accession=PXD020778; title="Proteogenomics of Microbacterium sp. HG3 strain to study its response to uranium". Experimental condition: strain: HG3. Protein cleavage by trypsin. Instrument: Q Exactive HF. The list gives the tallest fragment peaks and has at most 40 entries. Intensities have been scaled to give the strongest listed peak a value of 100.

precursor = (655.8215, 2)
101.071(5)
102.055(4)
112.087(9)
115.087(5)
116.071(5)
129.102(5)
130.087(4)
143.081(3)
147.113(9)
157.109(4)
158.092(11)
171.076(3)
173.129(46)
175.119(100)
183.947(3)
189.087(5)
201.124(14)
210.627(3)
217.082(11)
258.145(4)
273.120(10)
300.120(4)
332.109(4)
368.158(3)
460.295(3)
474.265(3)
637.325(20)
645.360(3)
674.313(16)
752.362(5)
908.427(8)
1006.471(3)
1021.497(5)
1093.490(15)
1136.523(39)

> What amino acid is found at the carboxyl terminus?
R, arginine.

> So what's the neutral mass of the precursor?
1309.628 Da, found by subtracting 1.00728 from the m/z and multiplying the difference by 2.

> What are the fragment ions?
y1+ +R 175.119
y4+ +ALD 474.265
y5+ +Y 637.325
y6+ +D 752.362
b2+ +SL 201.124
b6+ 674.313
b8+ +YA 908.427
b9+ +L 1021.497
b10+ +D 1136.523
y1-H2O+ 157.109
y1-NH3+ 158.092
y2-NH3+ 273.120
y8-NH3+ 1006.471
y9-NH3+ 1093.490
a2+ 173.129
Imm-R-NH3 112.087

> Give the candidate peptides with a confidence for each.
1. SLSDRDYALDR [secure]

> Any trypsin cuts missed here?
After R5; 1 in total.

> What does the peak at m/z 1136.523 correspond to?
Assignment for m/z 1136.523: b10+, i.e. the first 10 residues (SLSDRDYALD), charge 1+.

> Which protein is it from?
Glycine dehydrogenase (decarboxylating) (gcvP, A0AAJ5SK22, Microbacterium maritypicum), residues 515 to 525.

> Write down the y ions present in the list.
y1, y4, y5 and y6.